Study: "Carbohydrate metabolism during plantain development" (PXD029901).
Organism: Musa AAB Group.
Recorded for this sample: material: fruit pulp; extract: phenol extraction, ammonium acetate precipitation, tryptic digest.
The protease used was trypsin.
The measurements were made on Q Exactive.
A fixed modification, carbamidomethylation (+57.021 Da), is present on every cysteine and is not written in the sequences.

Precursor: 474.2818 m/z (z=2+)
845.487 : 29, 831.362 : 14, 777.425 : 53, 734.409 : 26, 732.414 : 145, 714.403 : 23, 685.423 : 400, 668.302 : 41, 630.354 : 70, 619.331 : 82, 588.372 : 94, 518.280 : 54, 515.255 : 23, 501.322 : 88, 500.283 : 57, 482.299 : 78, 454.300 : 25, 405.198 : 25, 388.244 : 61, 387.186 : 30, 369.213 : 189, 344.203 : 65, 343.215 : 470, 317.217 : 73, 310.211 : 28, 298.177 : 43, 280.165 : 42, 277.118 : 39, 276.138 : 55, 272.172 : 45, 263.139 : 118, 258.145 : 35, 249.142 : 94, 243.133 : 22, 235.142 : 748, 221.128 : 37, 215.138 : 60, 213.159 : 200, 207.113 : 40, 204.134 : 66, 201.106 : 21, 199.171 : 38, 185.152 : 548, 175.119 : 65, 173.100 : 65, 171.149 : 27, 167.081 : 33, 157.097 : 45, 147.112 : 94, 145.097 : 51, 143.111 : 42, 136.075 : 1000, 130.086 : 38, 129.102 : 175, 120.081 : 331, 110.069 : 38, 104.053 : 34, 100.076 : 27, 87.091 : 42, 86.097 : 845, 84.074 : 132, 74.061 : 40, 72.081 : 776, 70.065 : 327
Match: VYPSLAIGK
Chance of being right: 98%
Mods: none; Chemical formula: C45H74N10O12; Mass error: +0.3 ppm; Bond coverage: 5 of 8; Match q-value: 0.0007
Fragment matches: 136.08 imm Y; 86.10 imm L/I; 72.08 imm V; 235.14 a2; 343.22 y7++; 685.42 y7; 70.07 imm P; 369.21 internal PSLA; 129.10 y1-H2O; 263.14 b2; 147.11 y1; 588.37 y6; 482.30 internal PSLAI; 317.22 y3; 204.13 y2; 298.18 internal PSL; 280.17 internal PSL-H2O; 130.09 y1-NH3